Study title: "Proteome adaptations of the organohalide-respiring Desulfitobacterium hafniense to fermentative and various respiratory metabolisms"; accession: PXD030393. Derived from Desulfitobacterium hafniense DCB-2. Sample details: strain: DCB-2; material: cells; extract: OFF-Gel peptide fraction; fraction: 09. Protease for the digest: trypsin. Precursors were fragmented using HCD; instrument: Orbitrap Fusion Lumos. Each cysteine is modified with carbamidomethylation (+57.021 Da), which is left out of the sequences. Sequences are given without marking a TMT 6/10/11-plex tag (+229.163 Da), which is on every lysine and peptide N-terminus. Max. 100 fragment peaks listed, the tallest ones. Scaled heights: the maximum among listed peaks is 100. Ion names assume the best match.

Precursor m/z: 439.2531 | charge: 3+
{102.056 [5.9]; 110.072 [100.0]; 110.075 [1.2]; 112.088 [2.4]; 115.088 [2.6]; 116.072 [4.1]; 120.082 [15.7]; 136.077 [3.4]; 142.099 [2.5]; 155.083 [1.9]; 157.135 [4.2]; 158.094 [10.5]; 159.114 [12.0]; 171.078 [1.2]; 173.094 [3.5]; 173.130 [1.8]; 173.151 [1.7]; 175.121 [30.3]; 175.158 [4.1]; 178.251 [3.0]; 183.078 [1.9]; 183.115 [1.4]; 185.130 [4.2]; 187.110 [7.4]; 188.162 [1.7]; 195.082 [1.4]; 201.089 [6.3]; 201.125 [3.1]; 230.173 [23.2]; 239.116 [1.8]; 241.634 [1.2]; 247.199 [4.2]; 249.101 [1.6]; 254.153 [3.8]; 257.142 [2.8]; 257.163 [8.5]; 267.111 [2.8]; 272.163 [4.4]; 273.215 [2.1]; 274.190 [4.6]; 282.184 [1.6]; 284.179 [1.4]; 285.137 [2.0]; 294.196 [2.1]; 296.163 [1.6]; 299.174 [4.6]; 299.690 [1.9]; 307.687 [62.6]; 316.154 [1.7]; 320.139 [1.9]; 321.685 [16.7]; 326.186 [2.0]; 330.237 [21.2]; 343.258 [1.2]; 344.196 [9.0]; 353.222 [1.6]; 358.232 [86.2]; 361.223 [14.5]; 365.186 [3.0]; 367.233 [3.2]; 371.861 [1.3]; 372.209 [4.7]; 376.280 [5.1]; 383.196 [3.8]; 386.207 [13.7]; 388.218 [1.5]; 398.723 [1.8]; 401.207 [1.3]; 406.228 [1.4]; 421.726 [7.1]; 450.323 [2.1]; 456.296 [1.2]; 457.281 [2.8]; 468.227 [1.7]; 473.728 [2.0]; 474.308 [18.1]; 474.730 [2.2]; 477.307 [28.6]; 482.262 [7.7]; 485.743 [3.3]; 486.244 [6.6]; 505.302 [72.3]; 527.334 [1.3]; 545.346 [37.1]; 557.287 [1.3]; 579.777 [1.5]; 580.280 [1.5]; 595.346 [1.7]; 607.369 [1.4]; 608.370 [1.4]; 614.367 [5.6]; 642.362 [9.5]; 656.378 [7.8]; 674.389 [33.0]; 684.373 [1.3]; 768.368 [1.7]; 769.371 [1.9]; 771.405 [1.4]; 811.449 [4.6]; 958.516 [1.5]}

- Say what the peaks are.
  m/z 175.121: y1 +R
m/z 274.190: y2 +V
m/z 361.223: y3 +S
m/z 474.308: y4 +L
m/z 545.346: y5 +A
m/z 674.389: y6 +E
m/z 811.449: y7 +H
m/z 406.228: y7 2+
m/z 958.516: y8 +F
m/z 358.232: b1 +Q
m/z 505.302: b2 +F
m/z 642.362: b3 +H
m/z 321.685: b3 2+
m/z 771.405: b4 +E
m/z 386.207: b4 2+
m/z 421.726: b5 2+ +A
m/z 158.094: y1-NH3
m/z 257.163: y2-NH3
m/z 344.196: y3-NH3
m/z 456.296: y4-H2O
m/z 457.281: y4-NH3
m/z 527.334: y5-H2O
m/z 656.378: y6-H2O
m/z 330.237: a1
m/z 477.307: a2
m/z 614.367: a3
m/z 157.135: int(AL-CO)
m/z 159.114: int(SV-CO)
m/z 173.094: int(EA-CO)
m/z 173.130: int(LS-CO)
m/z 183.078: int(EA-H2O)
m/z 183.115: int(LS-H2O)
m/z 185.130: int(AL)
m/z 187.110: int(SV)
m/z 201.089: int(EA)
m/z 201.125: int(LS)
m/z 239.116: int(HE-CO)
m/z 249.101: int(HE-H2O)
m/z 254.153: int(ALS-H2O)
m/z 257.142: int(FH-CO)
m/z 267.111: int(HE)
m/z 272.163: int(ALS)
m/z 285.137: int(FH)
m/z 401.207: int(EALS)
m/z 102.056: immonium E
m/z 110.072: immonium H
m/z 112.088: immonium R-NH3
m/z 120.082: immonium F
m/z 230.173: cleaved tag

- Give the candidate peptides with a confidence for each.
  QFHEALSVR
Assignment confidence: near certain
Alternatives: n/a

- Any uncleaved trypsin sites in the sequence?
  None present.

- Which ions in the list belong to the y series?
  y1, y2, y3, y4, y5, y6, y7 and y8.

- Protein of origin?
  Oligopeptide/dipeptide ABC transporter, ATPase subunit (Dhaf_0338, B8G1N2), residues 105 to 113.

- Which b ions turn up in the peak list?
  b1, b2, b3, b4 and b5.